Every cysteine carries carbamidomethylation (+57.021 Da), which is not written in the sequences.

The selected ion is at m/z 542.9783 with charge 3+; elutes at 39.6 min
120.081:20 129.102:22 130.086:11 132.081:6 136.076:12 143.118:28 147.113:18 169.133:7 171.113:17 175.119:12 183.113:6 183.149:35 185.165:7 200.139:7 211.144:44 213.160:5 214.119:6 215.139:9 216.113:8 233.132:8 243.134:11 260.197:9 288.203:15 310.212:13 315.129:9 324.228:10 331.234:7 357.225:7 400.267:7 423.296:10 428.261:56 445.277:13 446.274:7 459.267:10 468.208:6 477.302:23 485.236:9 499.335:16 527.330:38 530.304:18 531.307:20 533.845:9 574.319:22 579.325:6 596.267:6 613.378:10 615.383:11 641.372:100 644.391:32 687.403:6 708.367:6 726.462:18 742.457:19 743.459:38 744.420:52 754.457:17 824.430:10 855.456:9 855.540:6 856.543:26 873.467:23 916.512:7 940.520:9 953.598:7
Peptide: RTVAVNLEGIENALK 0.99
Modified residues: none
Cleavages seen: 12 of 14
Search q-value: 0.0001
From protein: Methyl-coenzyme M reductase I subunit beta (mcrB, O27236)
Taxon: Methanothermobacter thermautotrophicus
Precursor neutral mass: 1625.913 Da
Ions assigned:
120.081 20 ?
129.102 22 y1-H2O
130.086 11 y1-NH3
132.081 6 ?
136.076 12 ?
143.118 28 ?
147.113 18 y1
169.133 7 ?
171.113 17 ?
175.119 12 ?
183.113 6 ?
183.149 35 ?
185.165 7 ?
200.139 7 ?
211.144 44 ?
213.160 5 ?
214.119 6 ?
215.139 9 ?
216.113 8 ?
233.132 8 ?
243.134 11 ?
260.197 9 y2
288.203 15 ?
310.212 13 ?
315.129 9 internal-ENA
324.228 10 ?
331.234 7 y3
357.225 7 b3
400.267 7 a4
423.296 10 ?
428.261 56 b4
445.277 13 y4
446.274 7 ?
459.267 10 ?
468.208 6 ?
477.302 23 ?
485.236 9 ?
499.335 16 a5
527.330 38 b5
530.304 18 ?
531.307 20 ?
533.845 9 ?
574.319 22 y5
579.325 6 ?
596.267 6 ?
613.378 10 a6
615.383 11 ?
641.372 100 b6
644.391 32 ?
687.403 6 y6
708.367 6 ?
726.462 18 a7
742.457 19 ?
743.459 38 ?
744.420 52 y7
754.457 17 b7
824.430 10 ?
855.456 9 y8-H2O
855.540 6 ?
856.543 26 ?
873.467 23 y8
916.512 7 ?
940.520 9 b9
953.598 7 ?

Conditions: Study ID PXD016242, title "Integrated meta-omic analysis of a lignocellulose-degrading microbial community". The sample: organism: SEM1b microbial consortium (Ruminiclostridium thermocellum, Coprothermobacter proteolyticus, Methanothermobacter thermautotrophicus and others); material: cells from culture; medium: spruce cellulose medium; time: 23 h. Enzyme used for proteolysis: trypsin. These are HCD spectra acquired on Q Exactive.